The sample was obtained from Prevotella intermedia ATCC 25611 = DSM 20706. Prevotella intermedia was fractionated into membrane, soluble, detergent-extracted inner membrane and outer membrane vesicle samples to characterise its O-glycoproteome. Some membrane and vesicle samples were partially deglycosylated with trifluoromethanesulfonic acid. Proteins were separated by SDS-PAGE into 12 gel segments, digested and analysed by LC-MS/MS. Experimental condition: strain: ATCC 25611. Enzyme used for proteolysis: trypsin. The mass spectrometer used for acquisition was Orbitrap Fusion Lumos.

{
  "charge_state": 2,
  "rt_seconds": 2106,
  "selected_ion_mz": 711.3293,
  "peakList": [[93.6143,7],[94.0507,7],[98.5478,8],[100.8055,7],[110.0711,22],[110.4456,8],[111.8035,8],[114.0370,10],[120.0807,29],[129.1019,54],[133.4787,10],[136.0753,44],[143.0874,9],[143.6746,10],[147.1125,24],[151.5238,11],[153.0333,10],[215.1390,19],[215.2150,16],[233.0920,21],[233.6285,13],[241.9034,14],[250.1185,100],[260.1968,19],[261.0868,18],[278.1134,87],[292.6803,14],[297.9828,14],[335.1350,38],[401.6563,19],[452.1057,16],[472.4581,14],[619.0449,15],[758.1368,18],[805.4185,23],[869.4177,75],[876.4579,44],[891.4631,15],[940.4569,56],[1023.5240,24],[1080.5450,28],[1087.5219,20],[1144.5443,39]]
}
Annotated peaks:
y1	147.1125
y2	260.1968
y8	869.4177
y9	940.4569
y10	1087.5219
y11	1144.5443
b2	278.1134
b3	335.1350
y1-H2O	129.1019
y8-CH4SO	805.4185
y9-CH4SO	876.4579
y10-CH4SO	1023.5240
y11-CH4SO	1080.5450
b2-NH3	261.0868
a2	250.1185
F immonium	120.0807
Y immonium	136.0753
Possible identities: {"NYGFAGGYNM[+15.9949]ALK": "99%"}
Modified residues: oxidation on M10 | Bond coverage: 6 of 12 | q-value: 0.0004 | Measured neutral mass: 1420.644 Da